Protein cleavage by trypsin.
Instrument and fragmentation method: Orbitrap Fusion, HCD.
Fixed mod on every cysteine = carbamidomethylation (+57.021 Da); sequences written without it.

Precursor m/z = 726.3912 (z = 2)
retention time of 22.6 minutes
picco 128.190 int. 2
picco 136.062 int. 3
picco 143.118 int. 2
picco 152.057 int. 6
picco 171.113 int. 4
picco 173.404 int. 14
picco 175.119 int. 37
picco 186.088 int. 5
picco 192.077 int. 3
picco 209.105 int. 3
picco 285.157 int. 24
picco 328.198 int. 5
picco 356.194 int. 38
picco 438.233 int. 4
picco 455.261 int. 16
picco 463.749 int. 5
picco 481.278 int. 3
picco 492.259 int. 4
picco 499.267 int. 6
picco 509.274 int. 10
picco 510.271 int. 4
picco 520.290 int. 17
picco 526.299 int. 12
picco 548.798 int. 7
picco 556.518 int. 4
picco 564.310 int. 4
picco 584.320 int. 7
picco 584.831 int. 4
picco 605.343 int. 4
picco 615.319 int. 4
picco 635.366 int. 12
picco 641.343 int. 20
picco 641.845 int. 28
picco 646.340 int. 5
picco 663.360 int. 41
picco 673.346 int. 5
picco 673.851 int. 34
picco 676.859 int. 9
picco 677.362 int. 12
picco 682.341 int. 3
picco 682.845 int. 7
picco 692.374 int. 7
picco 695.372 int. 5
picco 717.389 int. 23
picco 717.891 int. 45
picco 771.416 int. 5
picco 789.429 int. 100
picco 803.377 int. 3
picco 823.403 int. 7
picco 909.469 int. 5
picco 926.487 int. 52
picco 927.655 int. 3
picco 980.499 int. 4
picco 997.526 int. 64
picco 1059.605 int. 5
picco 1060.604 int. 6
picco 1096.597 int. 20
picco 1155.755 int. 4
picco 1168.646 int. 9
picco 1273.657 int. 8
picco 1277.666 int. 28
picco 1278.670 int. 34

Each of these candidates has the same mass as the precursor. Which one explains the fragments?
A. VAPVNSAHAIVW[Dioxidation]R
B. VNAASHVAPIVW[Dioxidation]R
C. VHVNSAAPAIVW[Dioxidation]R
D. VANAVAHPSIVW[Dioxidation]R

D, peptide VANAVAHPSIVW[Dioxidation]R. How many b and y ions match? 9 for A, 11 for B, 6 for C and 22 for D.

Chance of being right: 90%
Marked peaks: 143.118 [a2], 171.113 [b2], 175.119 [y1], 186.088 [int(AN)], 209.105 [int(AH)], 285.157 [b3], 328.198 [a4], 356.194 [b4], 438.233 [b5-NH3], 455.261 [b5], 463.749 [y7^2], 492.259 [y3], 499.267 [y8^2], 509.274 [b6-NH3], 526.299 [b6], 548.798 [y9^2], 584.320 [y10^2], 605.343 [y4], 615.319 [int(PSIVW[Dioxidation])], 635.366 [a7], 641.343 [y11^2], 641.845 [y11^2 13C], 646.340 [b7-NH3], 663.360 [b7], 676.859 [y12^2], 677.362 [y12^2 13C], 692.374 [y5], 717.389 [prec-H2O^2], 771.416 [y6-H2O], 789.429 [y6], 909.469 [y7-NH3], 926.487 [y7], 980.499 [y8-NH3], 997.526 [y8], 1059.605 [b11], 1096.597 [y9], 1277.666 [b12], 1278.670 [b12 13C]